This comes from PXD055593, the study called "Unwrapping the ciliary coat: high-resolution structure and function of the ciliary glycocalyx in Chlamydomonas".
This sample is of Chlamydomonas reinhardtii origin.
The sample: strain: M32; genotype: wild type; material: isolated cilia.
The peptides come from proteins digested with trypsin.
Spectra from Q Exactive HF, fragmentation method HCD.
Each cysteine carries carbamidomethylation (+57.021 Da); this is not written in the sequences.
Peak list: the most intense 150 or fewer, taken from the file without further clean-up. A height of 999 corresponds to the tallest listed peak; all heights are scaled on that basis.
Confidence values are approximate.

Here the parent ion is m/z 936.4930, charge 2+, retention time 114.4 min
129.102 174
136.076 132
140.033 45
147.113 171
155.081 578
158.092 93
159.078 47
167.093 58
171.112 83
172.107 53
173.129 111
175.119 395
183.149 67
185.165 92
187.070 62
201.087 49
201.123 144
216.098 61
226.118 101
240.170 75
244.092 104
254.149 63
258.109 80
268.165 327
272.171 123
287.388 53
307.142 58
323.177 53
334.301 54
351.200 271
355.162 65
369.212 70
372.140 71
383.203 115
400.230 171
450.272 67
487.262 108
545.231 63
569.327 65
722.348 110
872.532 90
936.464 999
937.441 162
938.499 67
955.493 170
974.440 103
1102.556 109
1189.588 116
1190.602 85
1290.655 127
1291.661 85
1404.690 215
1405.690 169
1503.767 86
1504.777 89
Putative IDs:
1) PGLTVNTSFGGSGPLSPQR, probability 99%
Molecular formula: C81H130N24O27
Theoretical neutral mass: 1870.9537 Da
Explained intensity: 54%
Backbone bonds with an ion: 11 of 18
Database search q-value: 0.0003
Species: Chlamydomonas reinhardtii
Precursor neutral mass: 1870.971 Da
Ion assignments: 155.081 [b2], 175.119 [y1], 268.165 [b3], 351.200 [b4-H2O], 1404.690 [y14], 400.230 [y3], 955.493 [y10], 1405.690 [y14 isotope], 201.123 [internal-TV], 1290.655 [y13], 1189.588 [y12], 383.203 [y3-NH3], 173.129 [internal-TV-CO], 1102.556 [y11], 487.262 [y4], 226.118 [internal-PQ], 158.092 [y1-NH3], 1504.777 [y15 isotope], 1503.767 [y15], 1291.661 [y13 isotope], 171.112 [internal-GL], 240.170 [a3], 369.212 [b4], 450.272 [b5-H2O], 216.098 [internal-NT]